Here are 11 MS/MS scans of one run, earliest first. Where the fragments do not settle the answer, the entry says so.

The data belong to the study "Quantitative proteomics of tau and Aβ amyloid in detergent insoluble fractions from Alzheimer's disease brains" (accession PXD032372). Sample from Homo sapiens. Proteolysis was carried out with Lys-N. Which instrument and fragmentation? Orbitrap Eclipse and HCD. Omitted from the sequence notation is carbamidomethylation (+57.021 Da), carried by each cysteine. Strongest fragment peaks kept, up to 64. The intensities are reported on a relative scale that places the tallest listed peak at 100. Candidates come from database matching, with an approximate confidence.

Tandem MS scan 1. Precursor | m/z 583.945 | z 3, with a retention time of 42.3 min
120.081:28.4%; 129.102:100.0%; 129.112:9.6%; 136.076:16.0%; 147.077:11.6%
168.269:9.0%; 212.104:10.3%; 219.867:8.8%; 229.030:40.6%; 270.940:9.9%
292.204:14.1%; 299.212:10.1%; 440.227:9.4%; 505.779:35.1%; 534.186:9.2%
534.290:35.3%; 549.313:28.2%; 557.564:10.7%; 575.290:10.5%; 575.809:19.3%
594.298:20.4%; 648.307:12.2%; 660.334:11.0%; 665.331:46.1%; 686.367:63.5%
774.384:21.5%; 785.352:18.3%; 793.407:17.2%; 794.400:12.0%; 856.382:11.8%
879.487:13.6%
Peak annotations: 147.077 y1+ +Q; 594.298 y5+; 665.331 y6+ +A; 793.407 y7+ +Q; 785.352 b7+; 856.382 b8+ +A; 648.307 y6-NH3+; 120.081 Imm-F; 136.076 Imm-Y
Match: KYDSGSFATQAYRGAQ, probable

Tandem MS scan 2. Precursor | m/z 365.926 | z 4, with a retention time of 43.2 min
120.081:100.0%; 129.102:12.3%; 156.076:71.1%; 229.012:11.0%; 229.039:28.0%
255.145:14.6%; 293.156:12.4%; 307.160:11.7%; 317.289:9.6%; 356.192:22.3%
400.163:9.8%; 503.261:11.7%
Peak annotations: 156.076 y1+ +H; 255.145 y2+ +V; 356.192 y3+ +T; 503.261 y4+ +F; 307.160 b5++; 120.081 Imm-F
Match: KHEAFETDFTVH, probable

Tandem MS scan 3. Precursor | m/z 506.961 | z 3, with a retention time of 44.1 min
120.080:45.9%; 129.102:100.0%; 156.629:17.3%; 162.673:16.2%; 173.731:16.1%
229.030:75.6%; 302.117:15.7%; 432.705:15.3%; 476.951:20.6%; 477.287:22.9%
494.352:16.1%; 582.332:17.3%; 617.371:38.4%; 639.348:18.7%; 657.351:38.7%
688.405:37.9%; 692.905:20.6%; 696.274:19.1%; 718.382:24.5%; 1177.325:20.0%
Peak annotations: 617.371 y5+; 688.405 y6+ +A; 639.348 y11++; 718.382 b6+; 129.102 y1-H2O+
Match: KLTM[Oxidation]LDIASNRIK, probable

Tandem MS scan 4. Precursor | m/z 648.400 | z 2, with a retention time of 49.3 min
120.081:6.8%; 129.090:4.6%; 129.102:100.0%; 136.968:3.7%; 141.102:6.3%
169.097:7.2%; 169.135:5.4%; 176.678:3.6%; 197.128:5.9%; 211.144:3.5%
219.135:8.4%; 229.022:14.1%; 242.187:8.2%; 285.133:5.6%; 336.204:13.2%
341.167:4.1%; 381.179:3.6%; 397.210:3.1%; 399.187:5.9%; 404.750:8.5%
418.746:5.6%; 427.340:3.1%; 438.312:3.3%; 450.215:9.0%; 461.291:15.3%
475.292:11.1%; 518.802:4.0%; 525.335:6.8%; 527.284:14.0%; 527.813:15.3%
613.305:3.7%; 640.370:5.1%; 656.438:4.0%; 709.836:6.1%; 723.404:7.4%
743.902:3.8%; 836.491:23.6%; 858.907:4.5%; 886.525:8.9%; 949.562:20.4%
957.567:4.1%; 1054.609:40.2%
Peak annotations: none
Match: none found

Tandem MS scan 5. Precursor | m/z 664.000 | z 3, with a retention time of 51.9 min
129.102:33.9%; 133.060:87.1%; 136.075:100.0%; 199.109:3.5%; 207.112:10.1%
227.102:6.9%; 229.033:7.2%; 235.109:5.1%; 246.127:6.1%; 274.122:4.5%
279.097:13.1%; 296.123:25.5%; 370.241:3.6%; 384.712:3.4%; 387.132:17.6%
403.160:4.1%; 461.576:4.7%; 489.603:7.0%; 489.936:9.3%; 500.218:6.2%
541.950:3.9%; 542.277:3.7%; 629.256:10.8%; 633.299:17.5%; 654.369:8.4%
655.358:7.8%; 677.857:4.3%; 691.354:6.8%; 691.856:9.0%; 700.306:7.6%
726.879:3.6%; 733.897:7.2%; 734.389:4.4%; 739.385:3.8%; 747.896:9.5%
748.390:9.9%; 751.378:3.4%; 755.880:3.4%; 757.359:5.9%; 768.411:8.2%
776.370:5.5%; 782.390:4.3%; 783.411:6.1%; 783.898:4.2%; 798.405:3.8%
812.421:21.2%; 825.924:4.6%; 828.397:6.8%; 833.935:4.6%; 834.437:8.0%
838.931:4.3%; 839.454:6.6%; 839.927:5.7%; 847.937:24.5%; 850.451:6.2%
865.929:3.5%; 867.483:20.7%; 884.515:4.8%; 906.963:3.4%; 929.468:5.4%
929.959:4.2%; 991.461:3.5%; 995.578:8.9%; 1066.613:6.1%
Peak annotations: 133.060 y1+ +N; 296.123 y2+ +Y; 370.241 b3+ +KLQ; 654.369 b5+ +FH; 768.411 b6+ +N; 384.712 b6++; 867.483 b7+ +V; 995.578 b8+ +K; 691.354 b11++ +PEC; 747.896 b12++ +L; 812.421 b13++ +E; 847.937 b14++ +A; 929.468 b15++ +Y; 279.097 y2-NH3+; 850.451 b7-NH3+; 739.385 b12-NH3++; 838.931 b14-H2O++; 199.109 PE-CO internal; 207.112 AY-CO internal; 227.102 PE internal; 235.109 AY internal; 246.127 CL-CO internal; 274.122 CL internal; 387.132 PEC internal; 500.218 PECL internal; 629.256 PECLE internal; 136.075 Imm-Y; 691.856 b11++ M+1
Match: KLQFHNVKPECLEAYN, secure

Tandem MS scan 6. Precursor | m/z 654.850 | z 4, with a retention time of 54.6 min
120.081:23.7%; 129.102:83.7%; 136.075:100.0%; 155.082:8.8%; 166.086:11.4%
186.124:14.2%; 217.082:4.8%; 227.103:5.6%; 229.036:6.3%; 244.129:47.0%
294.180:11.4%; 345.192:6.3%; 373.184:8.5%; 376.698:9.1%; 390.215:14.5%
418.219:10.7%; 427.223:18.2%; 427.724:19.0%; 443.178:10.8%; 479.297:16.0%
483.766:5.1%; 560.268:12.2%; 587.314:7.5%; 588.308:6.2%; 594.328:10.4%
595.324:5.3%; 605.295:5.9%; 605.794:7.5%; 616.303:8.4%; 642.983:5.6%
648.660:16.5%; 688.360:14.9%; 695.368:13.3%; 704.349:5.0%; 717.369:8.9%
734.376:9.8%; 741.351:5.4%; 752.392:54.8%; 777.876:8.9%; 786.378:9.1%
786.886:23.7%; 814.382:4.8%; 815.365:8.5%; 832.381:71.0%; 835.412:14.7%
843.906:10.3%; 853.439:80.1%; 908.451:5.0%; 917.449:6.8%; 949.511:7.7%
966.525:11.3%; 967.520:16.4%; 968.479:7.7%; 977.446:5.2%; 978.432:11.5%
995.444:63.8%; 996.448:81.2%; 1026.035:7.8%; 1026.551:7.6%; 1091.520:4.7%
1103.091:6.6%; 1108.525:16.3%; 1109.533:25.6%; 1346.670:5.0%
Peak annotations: 244.129 y3+ +PGA; 1026.035 b21++; 1103.091 b23++ +PG; 734.376 y18-NH3++; 120.081 Imm-F
Match: KIVFNDASKEAGPKPLGSGPGPGPAPGA, uncertain

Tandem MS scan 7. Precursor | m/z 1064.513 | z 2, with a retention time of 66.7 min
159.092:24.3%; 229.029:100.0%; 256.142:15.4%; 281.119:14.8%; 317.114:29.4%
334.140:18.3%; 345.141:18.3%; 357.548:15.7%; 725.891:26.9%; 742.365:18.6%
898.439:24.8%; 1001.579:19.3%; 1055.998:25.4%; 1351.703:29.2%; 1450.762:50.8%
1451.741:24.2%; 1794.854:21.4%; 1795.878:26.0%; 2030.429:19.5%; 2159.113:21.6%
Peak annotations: 334.140 y2+ +WE; 1351.703 b12+; 1450.762 b13+ +V; 725.891 b13++; 1794.854 b16+ +TNE; 1055.998 p-NH3++; 345.141 TNE internal; 159.092 Imm-W
Match: KRTFLETSTDTAVTNEWE, uncertain

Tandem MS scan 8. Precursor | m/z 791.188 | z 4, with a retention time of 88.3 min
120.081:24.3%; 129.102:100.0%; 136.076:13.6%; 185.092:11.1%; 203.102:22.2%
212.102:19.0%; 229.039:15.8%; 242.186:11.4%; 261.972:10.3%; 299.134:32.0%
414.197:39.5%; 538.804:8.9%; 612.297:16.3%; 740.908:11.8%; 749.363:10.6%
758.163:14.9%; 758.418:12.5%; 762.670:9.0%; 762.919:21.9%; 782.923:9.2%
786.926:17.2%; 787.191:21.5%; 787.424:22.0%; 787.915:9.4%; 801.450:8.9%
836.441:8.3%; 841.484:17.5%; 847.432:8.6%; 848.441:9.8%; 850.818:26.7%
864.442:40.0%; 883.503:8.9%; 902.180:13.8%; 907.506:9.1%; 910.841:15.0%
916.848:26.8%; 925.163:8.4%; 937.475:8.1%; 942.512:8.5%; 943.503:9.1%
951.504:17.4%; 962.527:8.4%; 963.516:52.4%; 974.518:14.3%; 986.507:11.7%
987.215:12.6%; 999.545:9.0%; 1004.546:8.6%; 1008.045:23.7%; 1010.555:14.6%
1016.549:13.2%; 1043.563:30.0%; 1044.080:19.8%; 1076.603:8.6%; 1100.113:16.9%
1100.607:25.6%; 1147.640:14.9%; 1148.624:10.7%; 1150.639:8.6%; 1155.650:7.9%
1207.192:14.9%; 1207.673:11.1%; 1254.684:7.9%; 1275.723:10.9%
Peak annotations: 203.102 y2+ +SP; 414.197 y4+ +PN; 612.297 y6+ +PT; 749.363 y7+ +H; 951.504 y17++; 1008.045 y18++ +L; 1043.563 y19++ +A; 1100.113 y20++ +L; 925.163 y26+++; 242.186 b2+ +KL; 864.442 b8+; 963.516 b9+ +V; 1076.603 b10+ +L; 538.804 b10++; 1147.640 b11+ +A; 1150.639 b21++; 1207.192 b22++ +L; 1275.723 b23++ +H; 850.818 b23+++; 916.848 b25+++ +PT; 987.215 b27+++ +PN; 185.092 y2-H2O+; 299.134 y3-H2O+; 942.512 y17-H2O++; 999.545 y18-NH3++; 847.432 b8-NH3+; 786.926 p-NH3++++; 212.102 PN internal; 120.081 Imm-F; 1100.607 y20++ M+1
Match: KLFTESTGVLALEDKELGRVILHPTPNSP, probable

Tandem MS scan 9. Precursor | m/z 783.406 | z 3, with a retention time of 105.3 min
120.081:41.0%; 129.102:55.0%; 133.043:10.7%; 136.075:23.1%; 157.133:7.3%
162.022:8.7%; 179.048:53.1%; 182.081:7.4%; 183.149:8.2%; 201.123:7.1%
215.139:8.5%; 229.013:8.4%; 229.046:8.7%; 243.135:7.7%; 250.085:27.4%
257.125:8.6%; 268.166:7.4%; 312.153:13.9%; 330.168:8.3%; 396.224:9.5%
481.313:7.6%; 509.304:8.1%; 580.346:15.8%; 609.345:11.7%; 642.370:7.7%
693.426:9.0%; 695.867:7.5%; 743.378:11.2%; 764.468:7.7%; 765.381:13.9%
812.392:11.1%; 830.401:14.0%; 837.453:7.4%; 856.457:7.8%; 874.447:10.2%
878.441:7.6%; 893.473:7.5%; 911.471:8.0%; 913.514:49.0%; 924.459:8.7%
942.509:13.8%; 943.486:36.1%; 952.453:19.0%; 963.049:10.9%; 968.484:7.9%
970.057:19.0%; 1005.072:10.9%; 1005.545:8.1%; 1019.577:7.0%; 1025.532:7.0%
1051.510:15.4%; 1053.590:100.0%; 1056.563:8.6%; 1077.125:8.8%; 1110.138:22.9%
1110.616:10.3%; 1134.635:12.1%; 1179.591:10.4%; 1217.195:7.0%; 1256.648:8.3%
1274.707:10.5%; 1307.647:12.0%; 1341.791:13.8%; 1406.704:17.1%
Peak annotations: 1179.591 y10+; 1406.704 y12+ +AR; 942.509 b8+; 943.486 b16++; 812.392 b7-NH3+; 133.043 Imm-C(cam)
Match: KNVDCVLLARHGRQHTIM[Oxidation]PS, uncertain
Further peaks fit a co-eluting peptide: KEGNASGVSLLEALDTILPPTRPTDKPLRLPLQDVY [z=5] - 182.081 y1+; 830.401 b9+; 1056.563 b11+; 1256.648 b13+; 1341.791 y11+

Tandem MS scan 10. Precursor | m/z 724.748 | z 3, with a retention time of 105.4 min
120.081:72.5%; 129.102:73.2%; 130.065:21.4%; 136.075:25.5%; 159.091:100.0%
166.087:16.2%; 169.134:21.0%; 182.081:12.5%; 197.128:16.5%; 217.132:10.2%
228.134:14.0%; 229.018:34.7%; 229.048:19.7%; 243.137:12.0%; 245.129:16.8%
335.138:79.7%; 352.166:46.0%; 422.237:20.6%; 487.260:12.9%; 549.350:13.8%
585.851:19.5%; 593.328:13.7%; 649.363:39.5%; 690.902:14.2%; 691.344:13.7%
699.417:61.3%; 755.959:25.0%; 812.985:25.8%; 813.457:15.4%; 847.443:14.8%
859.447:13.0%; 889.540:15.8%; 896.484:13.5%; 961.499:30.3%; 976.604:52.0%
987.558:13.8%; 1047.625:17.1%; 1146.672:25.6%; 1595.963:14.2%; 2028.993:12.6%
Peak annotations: 166.087 y1+ +F; 352.166 y2+ +W; 549.350 b5+; 976.604 b9+; 585.851 b11++ +PP; 699.417 b13++ +LN; 755.959 b14++ +L; 812.985 b15++ +N; 690.902 b13-NH3++; 169.134 PV-CO internal; 197.128 PV internal; 228.134 LN internal; 422.237 PPLN internal; 649.363 PPLNLN internal; 120.081 Imm-F; 159.091 Imm-W
Match: KVAHILNISPPLNLNPVWF, probable

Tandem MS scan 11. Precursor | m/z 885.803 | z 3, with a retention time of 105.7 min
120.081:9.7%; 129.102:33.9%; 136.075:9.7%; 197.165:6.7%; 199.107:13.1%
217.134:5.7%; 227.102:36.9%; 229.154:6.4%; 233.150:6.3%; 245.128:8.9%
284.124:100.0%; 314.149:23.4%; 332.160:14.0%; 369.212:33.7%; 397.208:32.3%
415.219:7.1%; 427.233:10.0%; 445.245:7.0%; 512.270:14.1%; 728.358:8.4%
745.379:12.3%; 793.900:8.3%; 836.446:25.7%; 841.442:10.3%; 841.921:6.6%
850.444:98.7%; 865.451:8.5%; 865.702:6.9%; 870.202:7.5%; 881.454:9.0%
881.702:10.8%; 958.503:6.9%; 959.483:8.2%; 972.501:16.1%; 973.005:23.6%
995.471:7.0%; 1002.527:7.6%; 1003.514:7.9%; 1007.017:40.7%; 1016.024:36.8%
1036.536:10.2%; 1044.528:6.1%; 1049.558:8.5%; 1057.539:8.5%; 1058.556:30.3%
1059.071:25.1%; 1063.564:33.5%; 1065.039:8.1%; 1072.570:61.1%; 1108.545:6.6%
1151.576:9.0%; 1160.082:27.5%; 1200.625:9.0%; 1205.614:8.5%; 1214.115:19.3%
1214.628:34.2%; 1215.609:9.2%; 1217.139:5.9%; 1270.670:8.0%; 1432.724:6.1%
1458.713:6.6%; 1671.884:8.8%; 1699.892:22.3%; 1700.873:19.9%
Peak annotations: 229.154 y2+ +LP; 415.219 y4+ +EG; 512.270 y5+ +P; 1432.724 b12+; 745.379 b13++ +G; 793.900 b14++ +P; 1699.892 b15+ +I; 850.444 b15++; 972.501 b17++ +PF; 1016.024 b18++ +S; 1072.570 b19++ +L; 1214.115 b22++ +PEG; 1270.670 b23++ +L; 397.208 y4-H2O+; 841.442 y8-H2O+; 841.921 b15-NH3++; 1007.017 b18-H2O++; 1063.564 b19-H2O++; 1205.614 b22-NH3++; 1671.884 a15+; 199.107 PE-CO internal; 217.134 PF-CO internal; 227.102 PE internal; 245.128 PF internal; 284.124 PEG internal; 314.149 PFS-H2O internal; 332.160 PFS internal; 445.245 IPFS internal; 120.081 Imm-F; 973.005 b17++ M+1
Match: KLLEGEECRIGFGPIPFSLPEGLP, probable